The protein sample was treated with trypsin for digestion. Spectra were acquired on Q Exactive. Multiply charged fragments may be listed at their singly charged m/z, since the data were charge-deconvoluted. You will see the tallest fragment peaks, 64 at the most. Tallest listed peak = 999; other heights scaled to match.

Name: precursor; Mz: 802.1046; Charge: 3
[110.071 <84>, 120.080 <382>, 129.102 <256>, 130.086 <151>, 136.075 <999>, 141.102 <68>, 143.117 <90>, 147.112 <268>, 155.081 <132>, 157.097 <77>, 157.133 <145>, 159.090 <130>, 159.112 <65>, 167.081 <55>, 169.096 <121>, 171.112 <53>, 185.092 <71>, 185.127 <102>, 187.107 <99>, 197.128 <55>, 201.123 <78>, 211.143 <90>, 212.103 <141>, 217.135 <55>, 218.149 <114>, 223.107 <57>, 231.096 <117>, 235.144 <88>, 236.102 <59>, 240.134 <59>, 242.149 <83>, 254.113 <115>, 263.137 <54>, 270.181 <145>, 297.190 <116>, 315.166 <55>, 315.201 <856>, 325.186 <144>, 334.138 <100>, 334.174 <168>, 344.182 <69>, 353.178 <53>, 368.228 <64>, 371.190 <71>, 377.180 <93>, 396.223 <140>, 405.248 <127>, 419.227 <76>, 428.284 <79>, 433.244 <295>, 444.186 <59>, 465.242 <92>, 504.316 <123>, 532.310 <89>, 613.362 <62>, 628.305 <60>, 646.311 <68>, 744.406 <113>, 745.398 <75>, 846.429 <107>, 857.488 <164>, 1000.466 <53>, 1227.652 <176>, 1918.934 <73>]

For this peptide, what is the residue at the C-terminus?
Lysine, written K.

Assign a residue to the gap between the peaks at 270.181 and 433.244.
The interval measures 163.063 and matches tyrosine (Y), residue mass 163.063.

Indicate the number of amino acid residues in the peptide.
24 residues in total.

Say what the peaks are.
129.10: a2
130.09: y1-17
136.08: imm(Y)
141.10: PA-28 internal
143.12: GI-28 internal
147.11: y1
155.08: PG internal
157.10: b2
157.13: LA-28 internal
159.11: SV-28 internal
167.08: PS-18 internal
169.10: PA internal
171.11: GI internal
185.09: PS internal
185.13: LA internal
187.11: SV internal
197.13: VP internal
201.12: y2-17
211.14: LP internal
212.10: PGG internal
218.15: y2
235.14: YV-28 internal
242.15: GLA internal
263.14: YV internal
270.18: b3
297.19: y3-18
315.20: y3
325.19: PGGL internal
334.17: GIY internal
371.19: PSSV internal
396.22: NALP internal
405.25: a4
428.28: y4
433.24: b4
504.32: a5
532.31: b5
613.36: y6
744.41: y7
857.49: y8

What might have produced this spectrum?
VGIYVPGGLASYPSSVLMNALPAK
Confidence: 99%

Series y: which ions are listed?
y1, y2, y3, y4, y6, y7 and y8.

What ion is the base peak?
For m/z 136.075, the assignment is imm(Y): the immonium ion of tyrosine.

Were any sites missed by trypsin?
None present.

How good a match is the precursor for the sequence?
Calculated m/z 802.1030 implies an error of +2.0 ppm.